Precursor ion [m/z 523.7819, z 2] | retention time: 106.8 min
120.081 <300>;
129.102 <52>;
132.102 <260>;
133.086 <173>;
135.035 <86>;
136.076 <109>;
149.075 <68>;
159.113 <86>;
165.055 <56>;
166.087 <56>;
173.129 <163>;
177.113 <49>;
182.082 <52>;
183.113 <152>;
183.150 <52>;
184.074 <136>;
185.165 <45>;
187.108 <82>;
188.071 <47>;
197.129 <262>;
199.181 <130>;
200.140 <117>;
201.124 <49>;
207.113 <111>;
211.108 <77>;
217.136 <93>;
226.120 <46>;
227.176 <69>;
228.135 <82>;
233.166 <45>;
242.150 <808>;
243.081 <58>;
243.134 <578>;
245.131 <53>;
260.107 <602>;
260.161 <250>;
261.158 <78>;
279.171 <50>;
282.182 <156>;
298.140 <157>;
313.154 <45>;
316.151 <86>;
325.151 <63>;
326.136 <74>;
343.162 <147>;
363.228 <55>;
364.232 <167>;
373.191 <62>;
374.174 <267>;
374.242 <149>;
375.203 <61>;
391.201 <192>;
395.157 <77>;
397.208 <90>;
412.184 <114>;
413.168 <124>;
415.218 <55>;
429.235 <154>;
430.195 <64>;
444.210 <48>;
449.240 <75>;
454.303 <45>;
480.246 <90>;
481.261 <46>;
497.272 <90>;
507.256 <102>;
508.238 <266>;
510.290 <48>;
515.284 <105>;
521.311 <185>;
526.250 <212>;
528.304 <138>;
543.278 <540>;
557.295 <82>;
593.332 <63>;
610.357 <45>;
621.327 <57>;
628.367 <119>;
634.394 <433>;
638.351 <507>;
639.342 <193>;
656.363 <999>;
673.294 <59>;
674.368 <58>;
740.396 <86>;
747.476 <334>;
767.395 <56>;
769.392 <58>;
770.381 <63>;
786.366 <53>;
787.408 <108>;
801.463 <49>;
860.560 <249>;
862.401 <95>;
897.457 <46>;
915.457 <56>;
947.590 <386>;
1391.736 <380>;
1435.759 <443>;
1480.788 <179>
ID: QVDSLIMQI
Confidence in the match: firm, 99%
Elemental formula: C45H79N11O15S
Calculated monoisotopic mass: 1045.5478 Da
Error: +1.4 ppm
Matched intensity: 44%
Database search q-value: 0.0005
From protein: Charged multivesicular body protein 1a (CHMP1A, Q9HD42)
Species: Homo sapiens
Observed mass: 1045.549 Da
Order taken from the database: Q1-V2
Labelled peaks: 132.102 = y1; 200.140 = a2; 211.108 = b2-NH3; 228.135 = b2; 242.150 = y2-H2O; 243.134 = y2-NH3; 260.161 = y2; 298.140 = int DSL-H2O; 316.151 = int DSL; 325.151 = b3-H2O; 326.136 = b3-NH3; 343.162 = b3; 373.191 = y3-H2O; 374.174 = y3-NH3; 391.201 = y3; 412.184 = b4-H2O; 413.168 = b4-NH3; 415.218 = int VDSL; 429.235 = int DSLI; 430.195 = b4; 515.284 = a5; 526.250 = b5-NH3; 543.278 = b5; 628.367 = a6; 638.351 = b6-H2O; 639.342 = b6-NH3; 656.363 = b6; 769.392 = b7-H2O; 770.381 = b7-NH3; 787.408 = b7; 897.457 = b8-H2O; 915.457 = b8

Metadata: Biological source: Homo sapiens. Sample conditions: material: primary tumor tissue (colon); clinical group: gastrointestinal stromal tumor; extract: HLA class I peptides (W6/32 immunoprecipitation). Sample preparation did not include digestion with a protease. Data were collected on Orbitrap Ascend.